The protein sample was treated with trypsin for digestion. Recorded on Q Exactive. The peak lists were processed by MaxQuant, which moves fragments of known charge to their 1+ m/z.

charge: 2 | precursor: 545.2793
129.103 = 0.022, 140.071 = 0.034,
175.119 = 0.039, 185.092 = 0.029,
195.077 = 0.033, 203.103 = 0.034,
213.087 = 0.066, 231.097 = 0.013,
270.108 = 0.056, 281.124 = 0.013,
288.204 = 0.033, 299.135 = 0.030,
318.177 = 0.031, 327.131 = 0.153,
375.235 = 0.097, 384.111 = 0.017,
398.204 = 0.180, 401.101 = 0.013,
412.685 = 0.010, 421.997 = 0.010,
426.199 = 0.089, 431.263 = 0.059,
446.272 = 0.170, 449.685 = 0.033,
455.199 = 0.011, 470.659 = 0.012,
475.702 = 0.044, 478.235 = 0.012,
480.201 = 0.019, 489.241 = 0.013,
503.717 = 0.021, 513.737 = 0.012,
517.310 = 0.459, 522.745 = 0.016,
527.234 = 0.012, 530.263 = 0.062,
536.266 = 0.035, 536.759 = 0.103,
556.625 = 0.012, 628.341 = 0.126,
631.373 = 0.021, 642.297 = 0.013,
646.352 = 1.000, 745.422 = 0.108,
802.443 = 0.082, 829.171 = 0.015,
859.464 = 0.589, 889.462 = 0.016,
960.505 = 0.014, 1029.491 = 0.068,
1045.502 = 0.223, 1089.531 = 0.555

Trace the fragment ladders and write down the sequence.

The uncharged mass of the precursor at m/z 545.2793 (2+) is 1088.544 Da.

y series from the C-terminal end, starting value H2O + H+ (19.018):
y1 175.119: +156.101 = R
y2 288.204: +113.085 = L/I
y3 375.235: +87.031 = S
y4 446.272: +71.037 = A
y5 517.310: +71.038 = A
y6 646.352: +129.042 = E
y7 745.422: +99.070 = V
y8 802.443: +57.021 = G
y9 859.464: +57.021 = G
y10 960.505: +101.041 = T
From the last y ion to the whole peptide (MH+): 129.05 = E

The spectrum is assigned to ETGGVEAASLR, calculated mass 1088.546 Da. These steps cannot tell L from I.

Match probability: 0.99
Fragment matches:
  175.119 y_1
  203.103 a_2
  213.087 b_2-H2O
  231.097 b_2
  270.108 b_3-H2O
  288.204 y_2
  327.131 b_4-H2O
  375.235 y_3
  426.199 b_5-H2O
  446.272 y_4
  517.310 y_5
  628.341 y_6-H2O
  646.352 y_6
  745.422 y_7
  802.443 y_8
  859.464 y_9
  960.505 y_10